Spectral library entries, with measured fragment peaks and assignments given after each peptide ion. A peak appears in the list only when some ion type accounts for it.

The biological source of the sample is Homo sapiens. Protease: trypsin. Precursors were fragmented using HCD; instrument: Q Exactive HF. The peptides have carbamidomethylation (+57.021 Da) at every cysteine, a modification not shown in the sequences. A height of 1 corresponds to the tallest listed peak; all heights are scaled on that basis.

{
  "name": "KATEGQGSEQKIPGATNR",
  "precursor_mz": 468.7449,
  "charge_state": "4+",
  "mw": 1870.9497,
  "peak_list": [[129.067, 0.058, "int(GA)"], [155.082, 0.045, "int(PG)"], [175.119, 0.119, "y1"], [186.087, 0.041, "int(GQ)"], [200.140, 0.041, "b2"], [289.163, 0.035, "y2"], [301.186, 0.041, "b3"], [308.165, 0.282, "y6^2"], [390.209, 0.101, "y3"], [402.164, 0.034, "int(QGSE)"], [430.230, 0.056, "b4"], [461.250, 0.068, "y4"], [487.253, 0.055, "b5"], [518.269, 0.268, "y5"], [597.309, 0.079, "b6-18"], [598.300, 0.080, "y6-17"], [615.322, 1.000, "y6"], [629.332, 0.060, "b12^2"], [672.327, 0.035, "b7"], [693.365, 0.036, "y13^2"], [728.406, 0.122, "y7"], [888.403, 0.034, "b9"], [1016.468, 0.072, "b10"]]
}
Probability correct: 0.99

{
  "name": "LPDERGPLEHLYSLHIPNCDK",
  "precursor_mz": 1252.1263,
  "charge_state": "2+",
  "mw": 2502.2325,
  "peak_list": [[212.104, 0.017, "int(PN)"], [372.135, 0.037, "int(PNC)"], [422.171, 0.063, "y3"], [487.162, 0.085, "int(PNCD)"], [519.189, 0.012, "y4-17"], [536.214, 0.037, "y4"], [611.317, 0.030, "b5"], [615.255, 0.055, "y5-18"], [616.244, 0.070, "y5-17"], [633.268, 1.000, "y5"], [668.337, 0.012, "b6"], [745.375, 0.010, "b13-18^2"], [746.352, 0.119, "y6"], [754.380, 0.011, "b13^2"], [801.920, 0.014, "b14-18^2"], [810.926, 0.014, "b14^2"], [878.473, 0.015, "b8"], [879.456, 0.084, "b15^2"], [883.411, 0.063, "y7"], [935.998, 0.069, "b16^2"], [996.495, 0.019, "y8"], [1007.517, 0.067, "b9"], [1025.026, 0.022, "y17^2"], [1041.546, 0.011, "b18^2"], [1080.541, 0.027, "y18-18^2"], [1083.527, 0.033, "y9"], [1089.548, 0.147, "y18^2"], [1138.552, 0.024, "y19-17^2"], [1144.578, 0.024, "b10"], [1147.065, 0.046, "y19^2"], [1170.568, 0.012, "b20-17^2"], [1179.083, 0.116, "b20^2"], [1195.593, 0.012, "y20^2"], [1243.123, 0.084, "parent-18^2"], [1246.593, 0.026, "y10"], [1257.662, 0.029, "b11"], [1359.686, 0.014, "y11"], [1420.729, 0.030, "b12"], [1496.737, 0.026, "y12"], [1592.856, 0.020, "a14"], [1620.846, 0.044, "b14"], [1729.906, 0.011, "a15"], [1757.907, 0.083, "b15"], [1843.000, 0.112, "a16"], [1853.969, 0.013, "b16-17"], [1870.998, 0.237, "b16"]]
}
Probability correct: 0.99